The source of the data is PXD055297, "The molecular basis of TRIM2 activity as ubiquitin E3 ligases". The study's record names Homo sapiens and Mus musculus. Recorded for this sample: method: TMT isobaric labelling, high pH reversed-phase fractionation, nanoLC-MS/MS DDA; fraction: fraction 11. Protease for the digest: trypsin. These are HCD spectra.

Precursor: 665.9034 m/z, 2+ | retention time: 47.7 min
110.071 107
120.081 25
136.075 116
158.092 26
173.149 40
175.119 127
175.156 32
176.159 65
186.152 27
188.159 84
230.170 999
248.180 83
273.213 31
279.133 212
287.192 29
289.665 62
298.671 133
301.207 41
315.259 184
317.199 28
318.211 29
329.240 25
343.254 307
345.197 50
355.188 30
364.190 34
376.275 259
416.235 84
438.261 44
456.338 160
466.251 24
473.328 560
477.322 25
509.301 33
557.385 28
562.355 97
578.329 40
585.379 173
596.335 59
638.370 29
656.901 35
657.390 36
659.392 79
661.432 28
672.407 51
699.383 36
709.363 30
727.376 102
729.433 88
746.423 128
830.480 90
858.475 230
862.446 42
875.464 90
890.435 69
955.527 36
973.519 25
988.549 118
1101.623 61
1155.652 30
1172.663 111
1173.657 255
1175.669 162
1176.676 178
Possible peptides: {"(+229.16)-LLESGEPK(+229.16)": 0.99}
PTMs: a TMT 6/10/11-plex tag on the N-terminus and a TMT 6/10/11-plex tag on K8
Calculated mass: 1329.7910 Da
Bond coverage: 7 of 7
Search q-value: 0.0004
Residues whose order the peaks leave open: none
Peak assignments:
* 230.170 = cleaved tag
* 315.259 = a1
* 343.254 = b1
* 376.275 = y1
* 456.338 = b2
* 473.328 = y2
* 557.385 = a3
* 585.379 = b3
* 656.901 = precursor-H2O²⁺
* 657.390 = precursor-NH3²⁺
* 659.392 = y4
* 672.407 = b4
* 729.433 = b5
* 746.423 = y5
* 830.480 = a6
* 858.475 = b6
* 875.464 = y6
* 955.527 = b7
* 988.549 = y7